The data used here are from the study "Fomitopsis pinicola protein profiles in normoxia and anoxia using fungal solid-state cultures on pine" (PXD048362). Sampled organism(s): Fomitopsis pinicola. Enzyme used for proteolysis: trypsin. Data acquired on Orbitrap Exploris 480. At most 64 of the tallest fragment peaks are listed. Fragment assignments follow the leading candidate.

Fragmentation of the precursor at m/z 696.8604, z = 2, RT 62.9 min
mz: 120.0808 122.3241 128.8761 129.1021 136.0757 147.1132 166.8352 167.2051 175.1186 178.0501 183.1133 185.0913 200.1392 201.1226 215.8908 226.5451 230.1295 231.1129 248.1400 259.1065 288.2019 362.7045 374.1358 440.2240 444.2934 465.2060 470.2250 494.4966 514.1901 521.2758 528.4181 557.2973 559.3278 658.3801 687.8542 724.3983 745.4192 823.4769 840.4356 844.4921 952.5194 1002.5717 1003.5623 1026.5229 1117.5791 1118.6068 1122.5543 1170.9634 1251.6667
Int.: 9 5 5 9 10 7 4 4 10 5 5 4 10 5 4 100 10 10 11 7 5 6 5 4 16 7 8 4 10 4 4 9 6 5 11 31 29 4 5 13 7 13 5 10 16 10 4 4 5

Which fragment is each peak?
175.12 = y1, 288.20 = y2, 444.29 = y4, 559.33 = y5, 658.38 = y6, 745.42 = y7, 844.49 = y8, 1002.57 = y10, 1117.58 = y11, 259.11 = b2-NH3, 374.14 = b3-NH3, 248.14 = a2, 687.85 = precursor-H2O 2+, 120.08 = immonium F

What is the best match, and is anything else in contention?
QFDGTVSVDGVLR
Reliability: confident, 99%

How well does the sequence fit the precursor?
Theoretical m/z = 696.8595, thus error = +1.3 ppm.